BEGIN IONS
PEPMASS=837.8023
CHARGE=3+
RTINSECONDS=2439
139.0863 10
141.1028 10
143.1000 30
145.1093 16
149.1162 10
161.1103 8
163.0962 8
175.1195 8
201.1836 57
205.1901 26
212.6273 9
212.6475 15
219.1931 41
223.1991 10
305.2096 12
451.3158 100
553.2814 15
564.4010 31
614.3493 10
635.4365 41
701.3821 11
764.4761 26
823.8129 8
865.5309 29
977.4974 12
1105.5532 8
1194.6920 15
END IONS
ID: [+304.2054]-TAHSFEQVLTDITEAIK[+304.2054], very strong, 99%
Monoisotopic mass: 2510.3842 Da
Order taken from the database: T1-H3, F5-E6, V8-L9, T10-I12
Peak assignments: 451.3158 is y1, 635.4365 is y3, 564.4010 is y2, 865.5309 is y5, 764.4761 is y4, 1194.6920 is y8, 553.2814 is b7^2, 305.2096 is cleaved tag, 977.4974 is b6, 701.3821 is b4, 614.3493 is b3, 1105.5532 is b7

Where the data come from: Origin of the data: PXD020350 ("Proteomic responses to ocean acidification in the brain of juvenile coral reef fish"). Taxon: Acanthochromis polyacanthus. The study examines how elevated CO2 (short-term, long-term developmental and inter-generational exposure) affects the brain proteome of 5-week-old juvenile spiny damselfish whose parents were either behaviourally sensitive or tolerant to elevated CO2. Pools of three brains per treatment and parental phenotype were labelled with iTRAQ 8-plex, giving two experiments (two family lines) each mixing four CO2 treatments for two parental phenotypes. The sample: material: whole brain; time: juvenile, 5 weeks old; extract: protein, tryptic peptides, SCX fractionated; mixed channels: control and elevated CO2 (short-term, long-term, inter-generational) for sensitive and tolerant parental phenotypes. Proteins were digested with trypsin. The peptides were measured on Q Exactive HF.